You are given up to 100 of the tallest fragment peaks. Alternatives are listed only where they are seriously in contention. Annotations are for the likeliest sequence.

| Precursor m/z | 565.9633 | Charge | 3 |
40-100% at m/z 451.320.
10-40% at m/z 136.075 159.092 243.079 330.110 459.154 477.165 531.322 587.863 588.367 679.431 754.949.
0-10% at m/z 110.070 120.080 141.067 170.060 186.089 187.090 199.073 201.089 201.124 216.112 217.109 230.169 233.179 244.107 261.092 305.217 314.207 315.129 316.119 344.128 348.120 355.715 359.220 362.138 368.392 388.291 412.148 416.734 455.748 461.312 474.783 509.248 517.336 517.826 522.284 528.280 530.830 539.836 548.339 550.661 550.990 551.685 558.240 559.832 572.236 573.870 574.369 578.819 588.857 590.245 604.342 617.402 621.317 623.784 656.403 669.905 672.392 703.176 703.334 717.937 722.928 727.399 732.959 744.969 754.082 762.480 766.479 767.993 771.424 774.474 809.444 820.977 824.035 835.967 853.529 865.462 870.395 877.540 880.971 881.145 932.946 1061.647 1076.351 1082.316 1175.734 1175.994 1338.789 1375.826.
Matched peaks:
ion	m/z
y1 +K(+304.21)	451.320
y3 +DI	679.431
b2 +(+42.01)-SM	261.092
b3 +T	362.138
b4 +D	477.165
b5 +L	590.245
b6 +L	703.334
b2-H2O	243.079
b3-H2O	344.128
b4-H2O	459.154
b5-H2O	572.236
b8-H2O	870.395
internal-NAE	315.129
internal-MTD-H2O	330.110
internal-MTD	348.120
tag ion	305.217
Likeliest peptide: (+42.01)-SMTDLLNAEDIK(+304.21)
Match probability: 99%
Modified residues: acetylation on the N-terminus and a TMTpro tag on K12 | Theoretical neutral mass: 1694.8721 Da | Matched intensity: 29% | Source protein: Parvalbumin alpha (PVALB, P20472) | Protein positions: 2-13 | Species: Homo sapiens

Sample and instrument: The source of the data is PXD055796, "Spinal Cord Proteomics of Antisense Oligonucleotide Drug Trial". Taxonomy: Homo sapiens. Digest: trypsin. Fragment spectra were generated by HCD and measured on Orbitrap Astral.